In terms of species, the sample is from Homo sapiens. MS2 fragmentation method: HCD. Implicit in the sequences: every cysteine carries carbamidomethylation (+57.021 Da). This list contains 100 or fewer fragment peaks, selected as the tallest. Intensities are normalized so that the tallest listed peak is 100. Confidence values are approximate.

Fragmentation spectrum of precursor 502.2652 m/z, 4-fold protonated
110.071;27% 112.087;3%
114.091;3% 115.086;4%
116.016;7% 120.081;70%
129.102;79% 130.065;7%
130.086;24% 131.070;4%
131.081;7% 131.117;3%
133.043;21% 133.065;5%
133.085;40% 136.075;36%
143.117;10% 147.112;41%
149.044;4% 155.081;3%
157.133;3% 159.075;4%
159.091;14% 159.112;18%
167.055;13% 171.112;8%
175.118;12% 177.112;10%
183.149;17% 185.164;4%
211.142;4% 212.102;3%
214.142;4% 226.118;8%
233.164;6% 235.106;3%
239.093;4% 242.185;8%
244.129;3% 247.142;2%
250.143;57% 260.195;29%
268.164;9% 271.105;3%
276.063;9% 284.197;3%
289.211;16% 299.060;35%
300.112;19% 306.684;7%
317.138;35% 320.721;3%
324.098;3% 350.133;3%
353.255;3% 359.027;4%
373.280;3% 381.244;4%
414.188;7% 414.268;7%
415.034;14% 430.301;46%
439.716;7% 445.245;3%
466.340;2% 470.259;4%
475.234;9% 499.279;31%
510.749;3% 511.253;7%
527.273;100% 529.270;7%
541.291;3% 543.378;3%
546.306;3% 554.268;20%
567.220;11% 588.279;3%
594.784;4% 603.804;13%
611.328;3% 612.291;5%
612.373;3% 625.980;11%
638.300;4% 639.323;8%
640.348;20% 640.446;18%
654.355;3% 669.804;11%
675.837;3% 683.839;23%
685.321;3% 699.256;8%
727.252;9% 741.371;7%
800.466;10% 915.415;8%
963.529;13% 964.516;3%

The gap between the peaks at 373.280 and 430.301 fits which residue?
Subtraction gives 57.021, which matches the residue mass of glycine (G) (57.021).

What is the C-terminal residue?
K, that is, lysine.

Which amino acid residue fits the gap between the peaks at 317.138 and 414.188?
The observed gap, 97.050, agrees with the residue mass of proline (P), 97.053.

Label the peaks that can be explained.
y1+ (147.11), y2+ (260.20), y3+ (373.28), y4+ (430.30), y5+ (543.38), y6+ (640.45), y6++ (320.72), y7+ (800.47), y8+ (963.53), y11++ (683.84), b2+ (317.14), b2++ (159.08), b3+ (414.19), b4+ (527.27), b5+ (640.35), b7+ (915.42), y1-H2O+ (129.10), y1-NH3+ (130.09), y2-H2O+ (242.19), b2-NH3+ (300.11), b9-H2O++ (594.78), a1+ (133.04), a4+ (499.28), internal PLG (268.16), internal LGL (284.20), internal CDKY (567.22), R-NH3 immonium (112.09), Y immonium (136.08)

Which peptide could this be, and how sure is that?
CRPIICDKYCPLGLLK
Conf.: 0.99